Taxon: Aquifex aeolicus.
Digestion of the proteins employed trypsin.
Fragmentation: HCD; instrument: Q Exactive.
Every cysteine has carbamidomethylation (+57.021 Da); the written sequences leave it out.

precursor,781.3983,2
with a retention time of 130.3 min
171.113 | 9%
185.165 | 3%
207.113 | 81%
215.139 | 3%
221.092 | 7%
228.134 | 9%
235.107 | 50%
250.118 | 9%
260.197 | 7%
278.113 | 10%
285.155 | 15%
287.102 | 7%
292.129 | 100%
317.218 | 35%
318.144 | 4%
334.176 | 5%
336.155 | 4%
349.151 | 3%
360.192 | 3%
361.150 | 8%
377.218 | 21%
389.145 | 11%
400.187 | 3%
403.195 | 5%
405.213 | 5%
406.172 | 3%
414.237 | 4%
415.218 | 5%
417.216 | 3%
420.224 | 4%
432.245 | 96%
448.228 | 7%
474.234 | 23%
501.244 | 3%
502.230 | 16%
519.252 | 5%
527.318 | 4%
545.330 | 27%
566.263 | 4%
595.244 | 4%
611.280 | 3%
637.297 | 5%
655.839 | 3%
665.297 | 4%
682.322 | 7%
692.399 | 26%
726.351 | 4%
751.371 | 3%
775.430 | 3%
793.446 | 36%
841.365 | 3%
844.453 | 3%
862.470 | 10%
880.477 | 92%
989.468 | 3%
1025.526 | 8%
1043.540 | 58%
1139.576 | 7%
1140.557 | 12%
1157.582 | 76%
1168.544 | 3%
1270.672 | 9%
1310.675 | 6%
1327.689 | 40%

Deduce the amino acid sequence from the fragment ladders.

The 2+ precursor at m/z 781.3983 corresponds to a neutral mass of 1560.782 Da.

The y series is read from the C-terminus and starts from water plus a proton (19.018):
y2 260.197: +241.179 = possibly K + L/I
y3 317.218: +57.021 = G
y4 432.245: +115.027 = perhaps D
y5 545.330: +113.085 = L/I
y6 692.399: +147.069 = F
y7 793.446: +101.047 = T
y8 880.477: +87.031 = S
y9 1043.540: +163.063 = Y
y10 1157.582: +114.042 = N
y11 1270.672: +113.090 = L/I
y12 1327.689: +57.017 = G
Subtract the last y ion from the whole peptide (MH+): 234.10 = possibly A + Y, or F + S, or H + P

The b ions, taken from the N-terminus, build up from a proton (1.007):
b2 235.107: +234.100 = possibly A + Y, or F + S, or H + P
b3 292.129: +57.022 = G
b4 405.213: +113.084 = L/I
b5 519.252: +114.039 = N
b6 682.322: +163.070 = Y

Reading, N- to C-terminus: {234.100}GLNYSTFL{115.027}G{241.179} (unresolved stretches are given as masses). L stands for leucine or isoleucine, which have the same mass.

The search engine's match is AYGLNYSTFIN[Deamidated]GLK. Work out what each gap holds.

The gap of 234.100 is AY, calculated 234.100.
The gap of 115.027 is N[Deamidated], calculated 115.027.
The gap of 241.179 is LK, calculated 241.179.
Total: 1560.782 Da calculated, 1560.782 Da from the precursor.

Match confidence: 0.99
Marked peaks: 171.11 -> internal GL, 207.11 -> a2, 221.09 -> internal YG, 228.13 -> internal LN, 235.11 -> b2, 250.12 -> internal NY-28, 260.20 -> y2, 278.11 -> internal NY, 285.16 -> internal GLN, 292.13 -> b3, 317.22 -> y3, 318.14 -> internal STF-18, 334.18 -> internal YGL, 336.16 -> internal STF, 377.22 -> a4, 405.21 -> b4, 414.24 -> y4-18, 415.22 -> y4-17, 432.25 -> y4, 501.24 -> b5-18, 502.23 -> b5-17, 519.25 -> b5, 545.33 -> y5, 655.84 -> y12-17^2+, 665.30 -> b6-17, 682.32 -> b6, 692.40 -> y6, 775.43 -> y7-18, 793.45 -> y7, 862.47 -> y8-18, 880.48 -> y8, 1025.53 -> y9-18, 1043.54 -> y9, 1139.58 -> y10-18, 1140.56 -> y10-17, 1157.58 -> y10, 1270.67 -> y11, 1327.69 -> y12